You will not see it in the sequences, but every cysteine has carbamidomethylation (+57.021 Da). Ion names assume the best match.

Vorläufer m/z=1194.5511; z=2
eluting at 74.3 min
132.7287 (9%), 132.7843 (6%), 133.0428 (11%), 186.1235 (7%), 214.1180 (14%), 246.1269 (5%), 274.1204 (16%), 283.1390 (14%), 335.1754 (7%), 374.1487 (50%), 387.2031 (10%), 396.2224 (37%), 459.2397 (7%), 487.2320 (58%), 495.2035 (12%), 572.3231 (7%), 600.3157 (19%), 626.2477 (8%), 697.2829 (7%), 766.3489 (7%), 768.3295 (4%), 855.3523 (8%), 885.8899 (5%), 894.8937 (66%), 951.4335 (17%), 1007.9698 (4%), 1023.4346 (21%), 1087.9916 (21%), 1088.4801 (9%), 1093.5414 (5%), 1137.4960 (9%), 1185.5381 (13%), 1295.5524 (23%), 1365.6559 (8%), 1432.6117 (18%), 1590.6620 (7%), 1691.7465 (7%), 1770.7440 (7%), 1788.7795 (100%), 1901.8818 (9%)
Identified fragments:
* 335.1754 = y3 +GMK
* 495.2035 = y4 +C
* 626.2477 = y5 +M
* 697.2829 = y6 +A
* 855.3523 = y8 +SA
* 1023.4346 = y10 +PA
* 1137.4960 = y11 +N
* 1295.5524 = y13 +GT
* 1432.6117 = y14 +H
* 1590.6620 = y16 +SA
* 1691.7465 = y17 +T
* 1788.7795 = y18 +P
* 894.8937 = y18²⁺
* 1901.8818 = y19 +I
* 951.4335 = y19²⁺
* 1007.9698 = y20²⁺ +I
* 1087.9916 = y21²⁺ +C
* 214.1180 = b2 +NV
* 374.1487 = b3 +C
* 487.2320 = b4 +I
* 600.3157 = b5 +I
* 1093.5414 = b10
* 1365.6559 = b13 +GTN
* 885.8899 = y18-H2O²⁺
* 186.1235 = a2
* 459.2397 = a4
* 572.3231 = a5
* 1185.5381 = parent-H2O²⁺
* 246.1269 = int. CI-CO
* 274.1204 = int. CI
* 283.1390 = int. NPA
* 387.2031 = int. CII
* 133.0428 = imm C(cam)
Best match: NVCIIPTSAHGTNPASAAMCGMK (prob. 0.99)
PTMs: only the fixed ones | Chemical formula: C97H162N30O32S4 | Precursor mass error: +0.9 ppm | Cleavages seen: 15 of 22 | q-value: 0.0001 | Protein match: Glycine cleavage system P protein (AXG93_1062s1130, A0A176W5Y8) | Protein positions: 668-690 | Protein's organism: Marchantia polymorpha

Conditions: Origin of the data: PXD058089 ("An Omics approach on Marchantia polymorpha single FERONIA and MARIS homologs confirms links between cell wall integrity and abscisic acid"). Derived from Marchantia polymorpha. The sample: run type: fraction series; material: thallus with rhizoids; pooled conditions: Tak-1, Tak-2, Mpfer-1, Mpmri-1; extract: strong cation exchange fractionation; fraction: SCX fraction 7. Enzymatic digestion was performed using trypsin. Instrument: Q Exactive Plus, HCD.